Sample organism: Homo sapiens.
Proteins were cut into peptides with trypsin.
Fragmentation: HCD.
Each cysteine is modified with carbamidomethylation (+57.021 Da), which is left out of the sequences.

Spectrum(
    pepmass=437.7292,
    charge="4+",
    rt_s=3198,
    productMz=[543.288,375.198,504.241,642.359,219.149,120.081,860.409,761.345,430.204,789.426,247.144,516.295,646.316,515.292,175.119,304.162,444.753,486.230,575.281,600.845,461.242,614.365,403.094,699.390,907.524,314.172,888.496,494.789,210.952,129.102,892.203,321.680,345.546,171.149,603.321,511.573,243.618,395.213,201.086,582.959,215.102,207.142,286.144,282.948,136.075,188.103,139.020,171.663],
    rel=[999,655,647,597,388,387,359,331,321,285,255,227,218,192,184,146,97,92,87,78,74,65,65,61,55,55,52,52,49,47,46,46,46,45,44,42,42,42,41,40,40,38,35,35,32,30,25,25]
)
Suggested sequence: RTDGLVFVVDAAEAER
Confidence: 99%
Alternative assignments: -
Modified residues: none | Formula: C75H122N22O26 | Theoretical neutral mass: 1746.8901 Da | Intensity explained: 87% | Bonds covered: 12 of 15 | Protein: ADP-ribosylation factor-like protein 4D (ARL4D, P49703) | Order not shown by the fragments: R1-G4
Identified fragments:
  175.12 y1 +R
  304.16 y2 +E
  375.20 y3 +A
  188.10 y3++
  504.24 y4 +E
  575.28 y5 +A
  646.32 y6 +A
  761.35 y7 +D
  860.41 y8 +V
  603.32 y11++ +VFV
  430.20 b4
  543.29 b5 +L
  642.36 b6 +V
  321.68 b6++
  789.43 b7 +F
  395.21 b7++
  888.50 b8 +V
  444.75 b8++
  486.23 y4-H2O
  243.62 y4-H2O++
  515.29 a5
  614.37 a6
  201.09 internal AE
  215.10 internal VD
  219.15 internal VF-CO
  247.14 internal VF
  314.17 internal VVD
  461.24 internal FVVD
  120.08 imm F